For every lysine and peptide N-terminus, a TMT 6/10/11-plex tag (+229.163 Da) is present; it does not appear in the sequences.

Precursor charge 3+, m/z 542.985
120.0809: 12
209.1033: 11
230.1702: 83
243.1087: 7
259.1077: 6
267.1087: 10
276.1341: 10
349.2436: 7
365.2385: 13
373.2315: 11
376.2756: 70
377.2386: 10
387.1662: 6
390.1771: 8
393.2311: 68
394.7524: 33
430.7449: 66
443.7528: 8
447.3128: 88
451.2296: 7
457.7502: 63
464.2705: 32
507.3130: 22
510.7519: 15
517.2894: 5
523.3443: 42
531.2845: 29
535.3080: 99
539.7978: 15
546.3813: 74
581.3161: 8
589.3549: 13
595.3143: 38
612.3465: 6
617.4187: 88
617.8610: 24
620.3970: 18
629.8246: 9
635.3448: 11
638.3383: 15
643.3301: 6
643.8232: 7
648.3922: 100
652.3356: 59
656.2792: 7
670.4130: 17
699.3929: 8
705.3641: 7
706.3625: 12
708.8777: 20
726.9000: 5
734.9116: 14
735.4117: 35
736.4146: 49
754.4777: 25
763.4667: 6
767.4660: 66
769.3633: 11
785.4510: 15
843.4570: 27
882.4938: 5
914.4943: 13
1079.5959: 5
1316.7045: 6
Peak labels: y1 +K (376.2756), y2 +F (523.3443), y3 +F (670.4130), y4 +P (767.4660), y5 +D (882.4938), y8++ +PVR (617.8610), b1 +Y (393.2311), b3 +PV (589.3549), b4++ +R (373.2315), b5++ +D (430.7449), b5-NH3 (843.4570), a1 (365.2385), imm F (120.0809), whole tag (230.1702)
Likeliest peptide: YPVRDPFFK, 99%
Mods: only the fixed ones
Theoretical neutral mass: 1625.9335 Da
Matched intensity: 31%
Bond coverage: 7 of 8
Organism: Drosophila melanogaster
Observed mass: 1625.933 Da
Order not fixed by the main ion series: P2-V3

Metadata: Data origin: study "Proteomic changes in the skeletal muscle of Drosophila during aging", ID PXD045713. Taxonomy: Drosophila melanogaster. Conditions of this sample: run type: fraction series; strain: w1118; material: thorax (skeletal muscle), male; mixed conditions: age 1 week and 8 weeks; fraction: 7. Digestion of the proteins employed trypsin. Fragmentation: HCD; instrument: Orbitrap Fusion.